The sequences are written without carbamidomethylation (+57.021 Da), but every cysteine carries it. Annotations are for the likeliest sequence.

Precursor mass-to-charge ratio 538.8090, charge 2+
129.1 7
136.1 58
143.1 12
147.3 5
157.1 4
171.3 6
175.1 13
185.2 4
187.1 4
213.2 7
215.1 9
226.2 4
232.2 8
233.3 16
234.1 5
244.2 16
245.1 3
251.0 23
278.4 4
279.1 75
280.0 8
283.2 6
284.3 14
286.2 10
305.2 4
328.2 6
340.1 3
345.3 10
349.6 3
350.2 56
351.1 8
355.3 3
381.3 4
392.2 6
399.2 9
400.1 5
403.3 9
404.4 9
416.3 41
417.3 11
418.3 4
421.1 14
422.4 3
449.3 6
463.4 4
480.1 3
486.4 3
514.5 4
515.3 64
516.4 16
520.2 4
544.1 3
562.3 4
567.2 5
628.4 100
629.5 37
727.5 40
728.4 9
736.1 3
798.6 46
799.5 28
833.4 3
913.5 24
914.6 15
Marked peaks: 147.3 = y1 +K, 244.2 = y2 +P, 628.4 = y5 +RLD, 727.5 = y6 +V, 187.1 = b2 +VS, 350.2 = b3 +Y, 449.3 = b4 +V, 833.4 = b7 +RLD, 129.1 = y1-H2O, 226.2 = y2-H2O, 913.5 = b8-NH3, 136.1 = Y immonium, 351.1 = b3 isotope, 629.5 = y5 isotope, 728.4 = y6 isotope, 914.6 = b8-NH3 isotope
Putative IDs:
1. VSYVRLDPK | likely, 70%
2. VSYVLRDPK | long shot, 10%
3. something unlisted | long shot, 20%
Two adjacent residues could be the other way round.

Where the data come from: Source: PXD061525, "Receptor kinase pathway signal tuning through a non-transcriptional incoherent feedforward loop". In terms of species, the sample is from Arabidopsis thaliana. The sample: treatment: mock; material: seedlings; time: 2 h treatment; extract: anti-GFP immunoprecipitate, MAKR5 gel band 60-100 kDa. Protein digestion was performed with trypsin. The peptides were measured on Orbitrap Fusion. Low-resolution MS/MS; allow 0.5 m/z on fragment masses.